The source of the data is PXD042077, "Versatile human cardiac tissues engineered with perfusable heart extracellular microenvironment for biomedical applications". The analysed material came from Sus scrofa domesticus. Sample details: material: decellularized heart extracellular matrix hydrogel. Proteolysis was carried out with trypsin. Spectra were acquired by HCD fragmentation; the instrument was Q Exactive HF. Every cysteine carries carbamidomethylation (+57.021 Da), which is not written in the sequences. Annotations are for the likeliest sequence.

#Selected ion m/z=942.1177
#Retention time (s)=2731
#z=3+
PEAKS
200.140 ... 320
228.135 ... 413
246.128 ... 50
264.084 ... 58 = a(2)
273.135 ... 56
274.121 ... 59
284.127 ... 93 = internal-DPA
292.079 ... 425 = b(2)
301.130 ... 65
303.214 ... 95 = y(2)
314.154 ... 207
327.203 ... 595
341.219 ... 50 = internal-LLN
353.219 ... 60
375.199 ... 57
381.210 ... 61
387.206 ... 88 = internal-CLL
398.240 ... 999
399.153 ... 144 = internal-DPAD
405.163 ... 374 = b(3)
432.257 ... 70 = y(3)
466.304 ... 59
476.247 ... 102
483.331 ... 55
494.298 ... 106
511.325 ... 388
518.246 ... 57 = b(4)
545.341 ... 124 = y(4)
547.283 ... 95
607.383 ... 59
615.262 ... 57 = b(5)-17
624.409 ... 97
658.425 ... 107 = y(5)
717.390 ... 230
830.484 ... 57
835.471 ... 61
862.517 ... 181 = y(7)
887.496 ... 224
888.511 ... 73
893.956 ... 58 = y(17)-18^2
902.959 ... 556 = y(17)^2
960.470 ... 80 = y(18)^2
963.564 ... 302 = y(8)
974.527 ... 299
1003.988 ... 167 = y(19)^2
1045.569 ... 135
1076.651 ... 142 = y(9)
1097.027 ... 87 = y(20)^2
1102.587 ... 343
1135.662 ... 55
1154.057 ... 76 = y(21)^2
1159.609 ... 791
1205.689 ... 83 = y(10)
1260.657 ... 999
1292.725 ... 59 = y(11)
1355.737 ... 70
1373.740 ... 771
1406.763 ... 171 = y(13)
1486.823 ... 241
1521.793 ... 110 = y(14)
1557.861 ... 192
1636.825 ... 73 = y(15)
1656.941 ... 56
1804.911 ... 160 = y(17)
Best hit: MCLLNWSDPADDGGSEITGFIIERK
Confidence: 0.99
Monoisotopic mass: 2823.3208 Da
Intensity explained: 32%
Backbone bonds with an ion: 19 of 24
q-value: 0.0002